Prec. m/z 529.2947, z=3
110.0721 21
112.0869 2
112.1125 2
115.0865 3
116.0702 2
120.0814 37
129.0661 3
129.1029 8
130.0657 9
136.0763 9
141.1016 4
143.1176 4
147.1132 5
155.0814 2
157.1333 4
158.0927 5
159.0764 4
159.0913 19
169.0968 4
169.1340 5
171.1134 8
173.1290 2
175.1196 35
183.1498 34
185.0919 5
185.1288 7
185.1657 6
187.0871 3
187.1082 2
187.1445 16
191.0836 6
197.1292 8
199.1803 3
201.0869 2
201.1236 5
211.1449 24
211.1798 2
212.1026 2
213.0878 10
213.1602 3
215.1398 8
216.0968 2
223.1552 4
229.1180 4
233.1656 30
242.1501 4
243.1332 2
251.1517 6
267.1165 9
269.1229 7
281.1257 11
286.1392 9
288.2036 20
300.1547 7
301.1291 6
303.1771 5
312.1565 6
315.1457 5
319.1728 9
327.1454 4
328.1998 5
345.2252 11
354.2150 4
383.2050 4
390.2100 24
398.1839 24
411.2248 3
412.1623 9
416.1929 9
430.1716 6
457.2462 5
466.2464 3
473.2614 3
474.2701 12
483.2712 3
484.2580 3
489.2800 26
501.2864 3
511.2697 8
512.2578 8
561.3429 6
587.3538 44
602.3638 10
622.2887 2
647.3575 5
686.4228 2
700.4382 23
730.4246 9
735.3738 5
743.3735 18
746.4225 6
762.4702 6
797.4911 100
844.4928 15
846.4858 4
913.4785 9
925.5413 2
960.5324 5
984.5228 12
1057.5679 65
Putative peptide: HLYTLDLGALVAGSR 99%
PTMs: none
Elemental formula: C71H116N20O21
Theoretical neutral mass: 1584.8624 Da
Precursor mass error: -0.1 ppm
Bond coverage: 9 of 14
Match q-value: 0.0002
Protein: ATP-dependent Clp protease ATP-binding subunit ClpC1 (clpC4, A0ABY3Z1N9)
Organism: Streptomyces rimosus
Observed mass: 1584.862 Da
Stretches of unproven order: H1-L2, Y3-D6, G13-S14
What each peak is: 110.0721 is immonium H; 112.0869 is immonium R-NH3; 136.0763 is immonium Y; 158.0927 is y1-NH3; 175.1196 is y1; 216.0968 is int. AGS; 223.1552 is a2; 242.1501 is int. LGA; 251.1517 is b2; 286.1392 is int. DLG; 319.1728 is y3; 328.1998 is y7-H2O++; 390.2100 is y4; 457.2462 is b8++; 489.2800 is y5; 602.3638 is y6; 730.4246 is y8; 743.3735 is b6; 913.4785 is b8; 984.5228 is b9

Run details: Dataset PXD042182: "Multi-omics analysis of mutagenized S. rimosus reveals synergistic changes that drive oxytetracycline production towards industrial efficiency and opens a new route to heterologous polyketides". Sample from Streptomyces rimosus subsp. rimosus. Sample details: material: cells. Proteolysis: trypsin. Mass spectrometer used: Q Exactive HF. Fragment m/z values are singly charged equivalents where a charge could be assigned, and as recorded otherwise.